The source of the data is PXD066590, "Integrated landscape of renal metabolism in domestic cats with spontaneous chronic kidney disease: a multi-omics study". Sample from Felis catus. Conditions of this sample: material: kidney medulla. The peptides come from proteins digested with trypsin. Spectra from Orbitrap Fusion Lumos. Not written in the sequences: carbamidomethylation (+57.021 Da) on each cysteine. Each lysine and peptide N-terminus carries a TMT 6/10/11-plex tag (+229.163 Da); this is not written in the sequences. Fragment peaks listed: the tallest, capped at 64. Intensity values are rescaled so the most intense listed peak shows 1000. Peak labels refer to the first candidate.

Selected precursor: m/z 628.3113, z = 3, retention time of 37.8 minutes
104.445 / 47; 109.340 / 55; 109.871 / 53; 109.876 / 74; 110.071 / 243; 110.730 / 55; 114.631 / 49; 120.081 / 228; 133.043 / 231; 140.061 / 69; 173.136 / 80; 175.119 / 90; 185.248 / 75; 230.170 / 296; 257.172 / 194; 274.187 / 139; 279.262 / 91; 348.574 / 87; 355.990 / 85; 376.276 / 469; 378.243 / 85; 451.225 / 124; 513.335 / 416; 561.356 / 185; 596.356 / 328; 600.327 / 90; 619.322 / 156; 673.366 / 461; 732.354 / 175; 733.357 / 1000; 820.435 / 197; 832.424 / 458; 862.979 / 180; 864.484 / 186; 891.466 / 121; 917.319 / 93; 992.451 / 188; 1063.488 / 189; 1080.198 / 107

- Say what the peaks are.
  110.07 immonium H
120.08 immonium F
133.04 immonium C(cam)
230.17 whole tag
257.17 y2(2+)
376.28 y1
513.34 y2
673.37 y3
733.36 b5
820.44 y4
832.42 b6
891.47 y5
992.45 b7
1063.49 b8

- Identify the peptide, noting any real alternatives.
  #1 EASTDVCAFCHK (confidence 0.99)

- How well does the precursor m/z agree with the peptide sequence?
  Theoretical m/z = 628.3112, thus error = +0.1 ppm.